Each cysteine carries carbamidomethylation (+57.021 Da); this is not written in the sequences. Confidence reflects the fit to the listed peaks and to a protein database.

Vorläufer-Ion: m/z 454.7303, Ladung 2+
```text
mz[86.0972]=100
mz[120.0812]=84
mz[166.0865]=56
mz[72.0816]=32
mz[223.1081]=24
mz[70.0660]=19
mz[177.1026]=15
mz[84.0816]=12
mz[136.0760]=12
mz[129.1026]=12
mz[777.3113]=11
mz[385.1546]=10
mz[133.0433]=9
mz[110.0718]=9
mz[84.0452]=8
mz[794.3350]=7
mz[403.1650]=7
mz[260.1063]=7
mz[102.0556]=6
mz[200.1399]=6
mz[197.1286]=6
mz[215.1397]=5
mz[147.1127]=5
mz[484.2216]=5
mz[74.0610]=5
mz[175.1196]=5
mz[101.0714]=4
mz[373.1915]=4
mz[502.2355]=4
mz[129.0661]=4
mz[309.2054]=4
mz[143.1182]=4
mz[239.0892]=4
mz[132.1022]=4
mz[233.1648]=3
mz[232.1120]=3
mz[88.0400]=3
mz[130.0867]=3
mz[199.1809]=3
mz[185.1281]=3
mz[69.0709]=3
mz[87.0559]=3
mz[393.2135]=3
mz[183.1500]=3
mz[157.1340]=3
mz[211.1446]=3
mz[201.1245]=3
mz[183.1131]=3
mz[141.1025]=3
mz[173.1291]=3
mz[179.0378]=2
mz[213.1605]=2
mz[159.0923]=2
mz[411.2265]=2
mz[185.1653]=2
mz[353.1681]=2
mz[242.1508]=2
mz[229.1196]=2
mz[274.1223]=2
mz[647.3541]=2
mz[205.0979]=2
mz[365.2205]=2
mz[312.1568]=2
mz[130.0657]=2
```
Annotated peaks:
* 166.0865 = y1
* 223.1081 = y2
* 403.1650 = b3
* 502.2355 = b4
* 205.0979 = y2-H2O
* 385.1546 = b3-H2O
* 484.2216 = b4-H2O
* 102.0556 = a1
* 215.1397 = a2
* 101.0714 = internal-AG-CO
* 129.0661 = internal-AG
* 157.1340 = internal-LA-CO
* 185.1281 = internal-LA
* 185.1653 = internal-VL-CO
* 213.1605 = internal-VL
* 232.1120 = internal-CV-CO
* 242.1508 = internal-LAG
* 260.1063 = internal-CV
* 274.1223 = internal-IC
* 373.1915 = internal-ICV
* 72.0816 = Imm-V
* 84.0452 = Imm-E-H2O
* 86.0972 = Imm-L/I
* 120.0812 = Imm-F
* 133.0433 = Imm-C(cam)
Putative peptide: EICVLAGF
Estimated probability: 0.90
Modifications: only the fixed ones; Monoisotopic mass: 907.4473 Da; Mass error: -1.4 ppm; Intensity explained: 66%; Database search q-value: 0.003; Protein match: Prosaposin (Psap, Q61207); Precursor neutral mass: 907.446 Da; Specificity: one end was not made by the enzyme; Order not fixed by the main ion series: E1-C3, L5-A6

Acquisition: The sample derives from Mus musculus. The sample: strain: NOD; material: pancreatic islets. Peptides were generated by digestion with trypsin. Source instrument: timsTOF. The software merged each recognised isotope cluster into one peak at charge 1.